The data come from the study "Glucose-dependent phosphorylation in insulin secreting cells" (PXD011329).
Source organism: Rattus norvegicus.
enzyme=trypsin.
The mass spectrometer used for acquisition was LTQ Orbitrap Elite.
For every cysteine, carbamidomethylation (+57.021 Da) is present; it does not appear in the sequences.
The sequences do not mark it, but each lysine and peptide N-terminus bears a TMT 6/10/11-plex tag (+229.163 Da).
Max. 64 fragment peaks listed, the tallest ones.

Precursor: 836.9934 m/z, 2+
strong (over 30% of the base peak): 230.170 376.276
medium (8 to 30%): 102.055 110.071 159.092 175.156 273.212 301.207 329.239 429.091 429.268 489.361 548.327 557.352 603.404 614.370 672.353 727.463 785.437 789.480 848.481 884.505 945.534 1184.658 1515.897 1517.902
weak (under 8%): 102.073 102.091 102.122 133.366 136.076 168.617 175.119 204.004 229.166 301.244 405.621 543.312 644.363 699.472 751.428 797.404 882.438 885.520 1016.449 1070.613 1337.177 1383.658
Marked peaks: 102.055 = Imm-E, 159.092 = Imm-W, 230.170 = intact tag, 273.212 = a1, 301.207 = b1, 376.276 = y1, 429.268 = b2, 489.361 = y2, 543.312 = b3, 603.404 = y3, 672.353 = b4, 785.437 = b5, 789.480 = y4, 884.505 = b6
Best match: AQNELVWNIK (confidence 99%)
Modifications: only the fixed ones; Chemical formula: C71[13C]8H127N17[15N]2O20; Explained intensity: 54%; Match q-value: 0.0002; Taxon: Rattus norvegicus